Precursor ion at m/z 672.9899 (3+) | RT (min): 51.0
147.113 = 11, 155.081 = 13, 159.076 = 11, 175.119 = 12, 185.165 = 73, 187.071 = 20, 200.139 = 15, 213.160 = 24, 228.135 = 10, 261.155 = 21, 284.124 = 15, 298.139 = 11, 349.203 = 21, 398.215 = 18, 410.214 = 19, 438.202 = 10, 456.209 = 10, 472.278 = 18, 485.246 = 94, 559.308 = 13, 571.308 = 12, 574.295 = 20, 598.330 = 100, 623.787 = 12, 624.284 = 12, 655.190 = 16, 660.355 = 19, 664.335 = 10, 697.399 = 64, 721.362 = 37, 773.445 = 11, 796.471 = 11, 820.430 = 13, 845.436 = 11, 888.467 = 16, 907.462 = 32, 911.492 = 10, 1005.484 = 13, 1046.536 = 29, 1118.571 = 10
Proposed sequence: IVGPEATGETC(triox)DVVISHGGK
P(correct): 35%
Labelled peaks:
y1	147.113
GP internal	155.081
TG internal	159.076
a2	185.165
GE internal	187.071
b2	213.160
y3	261.155
GPE internal	284.124
PEA internal	298.139
y7²⁺	349.203
y4	398.215
PEATG internal	456.209
y5	485.246
y6	598.330
y7	697.399
y8	796.471
y9	911.492

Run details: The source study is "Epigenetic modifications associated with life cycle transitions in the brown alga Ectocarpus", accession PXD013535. Taxonomy: Ectocarpus siliculosus. Recorded for this sample: strain: Ec32; material: histones from isolated nuclei; extract: acid-extracted histones, SDS-PAGE gel band, protease digest. The digesting enzyme was trypsin. Spectra were recorded on Q Exactive HF-X using HCD fragmentation.